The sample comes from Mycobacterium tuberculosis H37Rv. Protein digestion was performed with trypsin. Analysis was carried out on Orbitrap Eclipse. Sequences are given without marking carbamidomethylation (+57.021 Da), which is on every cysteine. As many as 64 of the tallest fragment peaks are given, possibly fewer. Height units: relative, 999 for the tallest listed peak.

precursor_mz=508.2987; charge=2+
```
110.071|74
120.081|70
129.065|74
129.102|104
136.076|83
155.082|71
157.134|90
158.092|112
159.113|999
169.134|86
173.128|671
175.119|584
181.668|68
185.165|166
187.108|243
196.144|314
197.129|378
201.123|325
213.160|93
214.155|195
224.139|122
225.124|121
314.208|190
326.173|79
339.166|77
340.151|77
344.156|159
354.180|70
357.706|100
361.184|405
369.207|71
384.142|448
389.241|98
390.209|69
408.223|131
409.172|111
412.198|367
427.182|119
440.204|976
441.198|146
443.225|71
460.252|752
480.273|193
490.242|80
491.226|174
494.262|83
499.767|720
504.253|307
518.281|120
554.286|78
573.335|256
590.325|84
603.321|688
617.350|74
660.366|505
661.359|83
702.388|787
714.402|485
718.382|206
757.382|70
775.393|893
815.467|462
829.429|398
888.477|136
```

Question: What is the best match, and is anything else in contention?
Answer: SLIVVNGSAR
Match confidence: 0.90
Other contenders: VTLERLER, 0.05
The fragments do not clearly separate these candidates.

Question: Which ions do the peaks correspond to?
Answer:
ion	m/z
y1	175.119
y4	390.209
y5	504.253
y6	603.321
y7	702.388
y8	815.467
b2	201.123
b3	314.208
y1-NH3	158.092
a2	173.128
Likely co-fragmented peptide: QLDSIVGER, 2+, precursor 508.77. Ions: y3 361.184, y4 460.252, y5 573.335, y6 660.366, y7 775.393, y8 888.477